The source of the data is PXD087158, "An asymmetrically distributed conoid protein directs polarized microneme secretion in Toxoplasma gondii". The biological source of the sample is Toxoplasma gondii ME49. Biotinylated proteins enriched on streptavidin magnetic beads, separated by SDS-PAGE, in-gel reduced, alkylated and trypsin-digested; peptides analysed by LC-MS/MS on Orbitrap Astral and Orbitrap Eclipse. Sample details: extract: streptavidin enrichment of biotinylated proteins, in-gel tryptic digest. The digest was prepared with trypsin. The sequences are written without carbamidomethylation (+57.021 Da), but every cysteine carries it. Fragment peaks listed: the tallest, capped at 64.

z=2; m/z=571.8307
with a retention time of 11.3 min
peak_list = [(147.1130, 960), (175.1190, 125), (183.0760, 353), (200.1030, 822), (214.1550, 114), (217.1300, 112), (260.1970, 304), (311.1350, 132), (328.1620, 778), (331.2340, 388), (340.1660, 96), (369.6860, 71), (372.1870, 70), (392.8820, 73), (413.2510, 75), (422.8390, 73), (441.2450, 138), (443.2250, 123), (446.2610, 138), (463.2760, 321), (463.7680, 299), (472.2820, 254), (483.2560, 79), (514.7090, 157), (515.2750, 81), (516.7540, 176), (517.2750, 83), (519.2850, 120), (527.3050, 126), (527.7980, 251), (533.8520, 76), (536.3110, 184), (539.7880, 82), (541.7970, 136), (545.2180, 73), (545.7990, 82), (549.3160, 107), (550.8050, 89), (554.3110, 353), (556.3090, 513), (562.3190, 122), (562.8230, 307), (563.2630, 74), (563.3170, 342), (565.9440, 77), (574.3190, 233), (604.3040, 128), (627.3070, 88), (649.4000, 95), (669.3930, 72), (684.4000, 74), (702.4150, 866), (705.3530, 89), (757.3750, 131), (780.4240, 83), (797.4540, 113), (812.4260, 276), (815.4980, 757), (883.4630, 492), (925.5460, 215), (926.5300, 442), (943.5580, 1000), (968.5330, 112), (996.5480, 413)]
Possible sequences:
1. AQQIKQDAIK	very high, 99%
Modified residues: none
Chemical formula: C49H87N15O16
Monoisotopic mass: 1141.6455 Da
Precursor error: +1.2 ppm
Share of listed intensity explained: 77%
Species: Toxoplasma gondii
Observed mass: 1141.647 Da
Stretches of unproven order: none
Assigned peaks:
- 147.1130: y1
- 260.1970: y2
- 331.2340: y3
- 446.2610: y4
- 574.3190: y5
- 702.4150: y6
- 815.4980: y7
- 943.5580: y8
- 472.2820: y8²⁺
- 536.3110: y9²⁺
- 200.1030: b2
- 328.1620: b3
- 441.2450: b4
- 812.4260: b7
- 883.4630: b8
- 996.5480: b9
- 556.3090: y5-H2O
- 684.4000: y6-H2O
- 925.5460: y8-H2O
- 926.5300: y8-NH3
- 463.2760: y8-H2O²⁺
- 463.7680: y8-NH3²⁺
- 527.3050: y9-H2O²⁺
- 527.7980: y9-NH3²⁺
- 183.0760: b2-NH3
- 311.1350: b3-NH3
- 413.2510: a4
- 562.8230: parent-H2O²⁺
- 563.3170: parent-NH3²⁺
- 372.1870: internal-KQD
- 443.2250: internal-KQDA